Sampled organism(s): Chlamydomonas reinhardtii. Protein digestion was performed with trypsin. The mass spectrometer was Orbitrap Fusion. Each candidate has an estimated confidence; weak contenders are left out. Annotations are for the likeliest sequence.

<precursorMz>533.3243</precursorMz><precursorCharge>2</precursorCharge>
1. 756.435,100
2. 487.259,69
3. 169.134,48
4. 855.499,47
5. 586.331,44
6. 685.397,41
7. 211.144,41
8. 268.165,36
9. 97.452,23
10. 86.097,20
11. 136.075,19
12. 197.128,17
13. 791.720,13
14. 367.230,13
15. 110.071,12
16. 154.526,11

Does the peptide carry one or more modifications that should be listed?
No.

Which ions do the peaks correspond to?
487.259 [y4], 586.331 [y5 +V], 685.397 [y6 +V], 756.435 [y7 +A], 855.499 [y8 +V], 211.144 [b2 +LP], 169.134 [PV-CO internal], 197.128 [PV internal], 268.165 [PVA internal], 367.230 [PVAV internal], 86.097 [imm(L/I)]

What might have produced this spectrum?
LPVAVVPTNR 99%

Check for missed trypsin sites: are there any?
There are none.

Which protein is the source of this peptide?
Protein translocase subunit SecA (CHLRE_12g517900v5, A0A2K3D3X9), residues 456 to 465.